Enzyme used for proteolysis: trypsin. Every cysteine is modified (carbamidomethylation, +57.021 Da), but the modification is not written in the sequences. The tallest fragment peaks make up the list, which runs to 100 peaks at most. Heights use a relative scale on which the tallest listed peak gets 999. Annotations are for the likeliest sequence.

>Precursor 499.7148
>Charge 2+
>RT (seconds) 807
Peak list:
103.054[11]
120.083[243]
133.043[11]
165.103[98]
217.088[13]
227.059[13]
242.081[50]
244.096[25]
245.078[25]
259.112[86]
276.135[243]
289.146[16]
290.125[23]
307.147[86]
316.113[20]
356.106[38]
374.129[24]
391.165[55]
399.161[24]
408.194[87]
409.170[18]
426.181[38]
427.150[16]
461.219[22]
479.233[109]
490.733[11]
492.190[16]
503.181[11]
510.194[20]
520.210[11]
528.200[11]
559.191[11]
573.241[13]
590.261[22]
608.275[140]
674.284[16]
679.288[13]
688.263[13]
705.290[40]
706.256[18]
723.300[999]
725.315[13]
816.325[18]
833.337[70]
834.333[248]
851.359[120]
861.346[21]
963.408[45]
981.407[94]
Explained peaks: 307.147 (y2 +CK) | 408.194 (y3 +T) | 479.233 (y4 +A) | 608.275 (y5 +E) | 723.300 (y6 +D) | 851.359 (y7 +Q) | 426.181 (y7(2+)) | 276.135 (b2 +FQ) | 391.165 (b3 +D) | 520.210 (b4 +E) | 290.125 (y2-17) | 461.219 (y4-18) | 590.261 (y5-18) | 705.290 (y6-18) | 833.337 (y7-18) | 259.112 (b2-17) | 374.129 (b3-17) | 503.181 (b4-17) | 573.241 (b5-18) | 674.284 (b6-18) | 834.333 (b7-18) | 244.096 (internal-QD) | 245.078 (internal-DE) | 316.113 (internal-DEA) | 120.083 (imm F) | 133.043 (imm C(cam))
Top hit: FQDEATCK (very strong)
Chemical formula: C41H63N11O16S | Monoisotopic mass: 997.4175 Da | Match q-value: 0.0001 | Observed mass: 997.415 Da | Residues the ladder does not order: C7-K8